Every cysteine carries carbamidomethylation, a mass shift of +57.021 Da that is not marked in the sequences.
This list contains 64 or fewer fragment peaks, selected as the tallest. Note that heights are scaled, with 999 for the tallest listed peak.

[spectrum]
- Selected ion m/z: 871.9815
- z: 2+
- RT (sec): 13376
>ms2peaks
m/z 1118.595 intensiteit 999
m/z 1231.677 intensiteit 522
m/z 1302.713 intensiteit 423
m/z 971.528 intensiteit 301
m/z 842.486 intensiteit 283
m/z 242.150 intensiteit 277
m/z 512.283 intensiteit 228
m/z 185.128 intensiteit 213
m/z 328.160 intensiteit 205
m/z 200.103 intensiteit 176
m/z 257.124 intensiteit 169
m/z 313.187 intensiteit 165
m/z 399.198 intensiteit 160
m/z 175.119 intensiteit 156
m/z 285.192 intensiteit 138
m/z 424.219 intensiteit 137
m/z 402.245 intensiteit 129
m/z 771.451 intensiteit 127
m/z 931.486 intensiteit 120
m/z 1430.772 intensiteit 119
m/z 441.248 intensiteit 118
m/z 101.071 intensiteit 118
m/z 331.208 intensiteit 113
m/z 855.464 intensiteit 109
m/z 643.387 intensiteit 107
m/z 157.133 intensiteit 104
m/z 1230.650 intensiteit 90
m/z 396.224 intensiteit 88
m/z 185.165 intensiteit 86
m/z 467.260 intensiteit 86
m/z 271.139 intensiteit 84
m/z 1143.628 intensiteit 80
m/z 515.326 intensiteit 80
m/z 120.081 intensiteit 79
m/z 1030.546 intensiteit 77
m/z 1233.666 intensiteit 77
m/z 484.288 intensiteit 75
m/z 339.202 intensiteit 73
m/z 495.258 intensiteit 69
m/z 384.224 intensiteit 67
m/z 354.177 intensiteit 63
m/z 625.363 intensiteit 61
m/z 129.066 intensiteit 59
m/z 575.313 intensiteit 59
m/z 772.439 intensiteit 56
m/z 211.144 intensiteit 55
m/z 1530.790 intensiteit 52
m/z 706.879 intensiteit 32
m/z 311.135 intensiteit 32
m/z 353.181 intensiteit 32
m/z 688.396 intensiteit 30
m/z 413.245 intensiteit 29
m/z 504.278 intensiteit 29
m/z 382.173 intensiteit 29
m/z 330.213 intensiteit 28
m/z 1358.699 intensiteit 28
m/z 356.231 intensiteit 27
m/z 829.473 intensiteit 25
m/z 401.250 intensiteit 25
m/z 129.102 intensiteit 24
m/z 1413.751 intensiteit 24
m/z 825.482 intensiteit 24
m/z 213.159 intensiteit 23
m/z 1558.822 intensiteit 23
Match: LAGAQAIFEAQQLAGVR - 0.99
Mods: none | Elemental formula: C77H127N23O23 | Monoisotopic mass: 1741.9475 Da | Mass error: +0.5 ppm | Protein match: Carabin (TBC1D10C, Q8IV04) | Organism: Homo sapiens | Precursor neutral mass: 1741.948 Da | Stretches of unproven order: L1-A2, G15-V16
What each peak is: 175.12: y1; 331.21: y3; 402.25: y4; 515.33: y5; 643.39: y6; 771.45: y7; 842.49: y8; 971.53: y9; 1118.60: y10; 1231.68: y11; 1302.71: y12; 1430.77: y13; 1558.82: y15; 185.13: b2; 242.15: b3; 313.19: b4; 441.25: b5; 512.28: b6; 625.36: b7; 772.44: b8; 1413.75: y13-NH3; 706.88: y13-H2O(2+); 424.22: b5-NH3; 495.26: b6-NH3; 157.13: a2; 285.19: a4; 484.29: a6; 129.07: int(AG); 200.10: int(AQ); 257.12: int(QQ); 271.14: int(AQA); 328.16: int(AQQ); 384.22: int(AQAI); 101.07: imm(Q); 120.08: imm(F)

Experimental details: Biological source: Homo sapiens. Recorded for this sample: material: formalin-fixed paraffin-embedded tumor tissue; clinical group: diffuse large B-cell lymphoma; mixed: patient tumor and super-SILAC cell line standard; extract: tryptic peptides, strong anion exchange fractionation. Protein digestion was performed with trypsin. Tandem mass spectra were obtained by HCD.